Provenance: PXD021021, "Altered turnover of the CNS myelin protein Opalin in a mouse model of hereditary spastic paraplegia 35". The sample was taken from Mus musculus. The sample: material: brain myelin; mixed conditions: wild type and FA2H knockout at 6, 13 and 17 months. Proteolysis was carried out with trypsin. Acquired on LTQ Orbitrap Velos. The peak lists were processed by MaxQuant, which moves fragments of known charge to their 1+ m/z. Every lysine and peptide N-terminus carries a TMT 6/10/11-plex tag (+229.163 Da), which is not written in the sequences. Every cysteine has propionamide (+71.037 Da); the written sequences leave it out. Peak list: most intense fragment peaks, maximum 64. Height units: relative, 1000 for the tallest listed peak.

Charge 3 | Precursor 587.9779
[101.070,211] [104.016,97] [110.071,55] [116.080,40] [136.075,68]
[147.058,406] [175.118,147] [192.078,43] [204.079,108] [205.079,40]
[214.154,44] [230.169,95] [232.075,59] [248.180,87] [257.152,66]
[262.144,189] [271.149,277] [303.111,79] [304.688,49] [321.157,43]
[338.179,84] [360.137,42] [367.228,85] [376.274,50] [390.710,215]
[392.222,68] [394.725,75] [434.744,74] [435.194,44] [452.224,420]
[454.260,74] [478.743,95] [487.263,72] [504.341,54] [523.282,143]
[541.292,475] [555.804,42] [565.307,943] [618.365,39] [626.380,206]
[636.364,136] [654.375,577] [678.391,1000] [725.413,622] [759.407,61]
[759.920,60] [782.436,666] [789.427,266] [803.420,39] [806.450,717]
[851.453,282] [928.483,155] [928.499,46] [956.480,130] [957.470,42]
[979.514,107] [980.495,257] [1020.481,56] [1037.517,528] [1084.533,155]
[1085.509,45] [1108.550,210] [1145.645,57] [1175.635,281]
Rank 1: HSSLAGCQIINYR 0.99
Molecular formula: C73[13C]4H125N22[15N]O22S | Calculated monoisotopic mass: 1760.9195 Da | Precursor error: -4.3 ppm | Matched intensity: 78% | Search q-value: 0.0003 | Observed mass: 1760.912 Da
Fragment annotation: 175.118 [y1], 338.179 [y2], 452.224 [y3], 565.307 [y4], 678.391 [y5], 806.450 [y6], 980.495 [y7], 1037.517 [y8], 1108.550 [y9], 367.228 [b1], 454.260 [b2], 541.292 [b3], 271.149 [b3++], 654.375 [b4], 725.413 [b5], 782.436 [b6], 956.480 [b7], 478.743 [b7++], 1084.533 [b8], 321.157 [y2-NH3], 435.194 [y3-NH3], 789.427 [y6-NH3], 1020.481 [y8-NH3], 523.282 [b3-H2O], 262.144 [b3-H2O++], 636.364 [b4-H2O], 626.380 [a4], 928.483 [a7], 204.079 [internal GC-CO], 232.075 [internal GC], 303.111 [internal CQ], 101.070 [immonium Q], 110.071 [immonium H], 136.075 [immonium Y], 230.169 [intact tag]